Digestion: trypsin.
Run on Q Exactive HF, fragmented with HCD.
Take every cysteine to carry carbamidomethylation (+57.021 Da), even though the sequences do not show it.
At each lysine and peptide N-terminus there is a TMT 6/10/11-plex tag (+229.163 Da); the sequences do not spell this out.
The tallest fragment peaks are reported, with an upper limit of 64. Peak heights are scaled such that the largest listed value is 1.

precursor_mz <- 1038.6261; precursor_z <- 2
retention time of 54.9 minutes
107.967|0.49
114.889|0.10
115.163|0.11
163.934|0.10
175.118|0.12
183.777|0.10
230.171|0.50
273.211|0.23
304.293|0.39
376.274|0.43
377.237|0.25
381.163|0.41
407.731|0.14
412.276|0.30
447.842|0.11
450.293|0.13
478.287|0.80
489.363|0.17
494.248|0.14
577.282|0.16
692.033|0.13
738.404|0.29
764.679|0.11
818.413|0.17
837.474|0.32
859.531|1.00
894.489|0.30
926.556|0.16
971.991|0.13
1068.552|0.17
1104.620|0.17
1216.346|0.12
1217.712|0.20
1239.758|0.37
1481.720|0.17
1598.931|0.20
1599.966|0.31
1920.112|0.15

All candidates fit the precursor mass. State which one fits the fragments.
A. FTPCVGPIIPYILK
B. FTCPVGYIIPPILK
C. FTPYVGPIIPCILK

C; FTPYVGPIIPCILK. Ion matches (b and y): 5 for A, 5 for B and 12 for C.

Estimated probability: 99%
Labelled peaks: 230.17 is intact tag; 376.27 is y1; 377.24 is b1; 450.29 is a2; 478.29 is b2; 489.36 is y2; 738.40 is b4; 837.47 is b5; 859.53 is y5; 894.49 is b6; 1104.62 is b8; 1217.71 is b9; 1239.76 is y9; 1598.93 is y12